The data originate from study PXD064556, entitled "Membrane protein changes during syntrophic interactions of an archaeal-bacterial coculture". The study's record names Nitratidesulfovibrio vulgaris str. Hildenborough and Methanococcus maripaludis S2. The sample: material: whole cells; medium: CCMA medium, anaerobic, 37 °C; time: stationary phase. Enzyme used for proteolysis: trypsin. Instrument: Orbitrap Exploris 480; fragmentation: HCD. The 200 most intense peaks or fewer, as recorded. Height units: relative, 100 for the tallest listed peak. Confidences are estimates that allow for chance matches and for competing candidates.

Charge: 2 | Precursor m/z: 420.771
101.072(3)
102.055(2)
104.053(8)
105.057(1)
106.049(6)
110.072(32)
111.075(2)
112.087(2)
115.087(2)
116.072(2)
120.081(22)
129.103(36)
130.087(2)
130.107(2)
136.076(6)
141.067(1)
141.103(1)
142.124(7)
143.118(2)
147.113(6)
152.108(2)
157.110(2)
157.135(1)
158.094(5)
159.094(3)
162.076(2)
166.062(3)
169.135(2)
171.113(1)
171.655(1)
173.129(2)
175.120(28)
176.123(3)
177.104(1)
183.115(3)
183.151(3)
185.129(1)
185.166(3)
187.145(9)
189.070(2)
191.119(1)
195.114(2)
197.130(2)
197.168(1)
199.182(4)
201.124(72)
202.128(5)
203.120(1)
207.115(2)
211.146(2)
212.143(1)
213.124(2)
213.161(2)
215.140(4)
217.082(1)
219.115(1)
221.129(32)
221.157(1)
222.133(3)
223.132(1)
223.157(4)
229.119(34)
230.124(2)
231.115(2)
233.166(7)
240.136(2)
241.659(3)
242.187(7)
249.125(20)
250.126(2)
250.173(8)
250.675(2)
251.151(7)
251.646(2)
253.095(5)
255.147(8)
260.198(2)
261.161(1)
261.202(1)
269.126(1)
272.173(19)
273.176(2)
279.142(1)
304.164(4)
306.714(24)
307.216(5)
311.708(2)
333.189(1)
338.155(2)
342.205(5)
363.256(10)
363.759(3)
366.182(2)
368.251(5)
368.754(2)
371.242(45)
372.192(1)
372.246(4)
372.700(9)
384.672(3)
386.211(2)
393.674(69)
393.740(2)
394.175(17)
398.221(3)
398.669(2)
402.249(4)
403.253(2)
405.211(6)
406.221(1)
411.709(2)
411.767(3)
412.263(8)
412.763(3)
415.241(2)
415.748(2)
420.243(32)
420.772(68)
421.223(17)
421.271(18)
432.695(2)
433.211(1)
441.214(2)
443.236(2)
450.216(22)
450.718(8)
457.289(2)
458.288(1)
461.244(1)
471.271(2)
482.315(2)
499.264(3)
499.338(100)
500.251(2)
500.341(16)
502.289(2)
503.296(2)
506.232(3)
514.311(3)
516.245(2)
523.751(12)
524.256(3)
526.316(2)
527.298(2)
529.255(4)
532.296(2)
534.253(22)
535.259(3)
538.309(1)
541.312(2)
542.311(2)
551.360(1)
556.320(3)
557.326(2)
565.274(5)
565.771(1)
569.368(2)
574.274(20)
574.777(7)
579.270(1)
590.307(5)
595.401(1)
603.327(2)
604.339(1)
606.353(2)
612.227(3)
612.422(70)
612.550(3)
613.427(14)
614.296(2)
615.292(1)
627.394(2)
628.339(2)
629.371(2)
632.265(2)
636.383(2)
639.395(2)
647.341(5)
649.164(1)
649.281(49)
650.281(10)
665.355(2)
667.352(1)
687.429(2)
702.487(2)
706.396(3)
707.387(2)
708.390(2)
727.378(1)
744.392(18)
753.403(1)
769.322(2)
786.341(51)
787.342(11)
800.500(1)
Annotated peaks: 175.120 y_1, 272.173 y_2, 371.242 y_3, 499.338 y_4, 250.173 y_4++, 612.422 y_5, 306.714 y_5++, 363.256 y_6++, 229.119 b_2, 342.205 b_3, 569.368 b_5, 157.110 y_1-H2O, 158.094 y_1-NH3, 255.147 y_2-NH3, 482.315 y_4-NH3, 241.659 y_4-NH3++, 595.401 y_5-NH3, 551.360 b_5-H2O, 201.124 a_2, 411.767 precursor-H2O++, 420.772 precursor++, 169.135 int. VP-CO, 197.130 int. VP, 242.187 int. LK, 112.087 imm R-NH3, 176.123 y_1 iso1, 202.128 a_2 iso1, 230.124 b_2 iso1, 250.675 y_4++ iso1, 273.176 y_2 iso1, 307.216 y_5++ iso1, 363.759 y_6++ iso1, 372.246 y_3 iso1, 421.271 precursor++ iso1, 500.341 y_4 iso1, 613.427 y_5 iso1
Peptide candidates:
* DLLKVPR, 99%
Mods: none | Elemental formula: C38H69N11O10 | Bonds covered: 6 of 6 | Organism: Nitratidesulfovibrio vulgaris | Measured neutral mass: 839.527 Da | Residues the ladder does not order: none
Apparently also in the isolation window: ITFLHDETER (3+, m/z 420.88): 215.140 b_2, 304.164 y_2, 405.211 y_3, 534.253 y_4, 649.281 y_5, 727.378 b_6, 786.341 y_6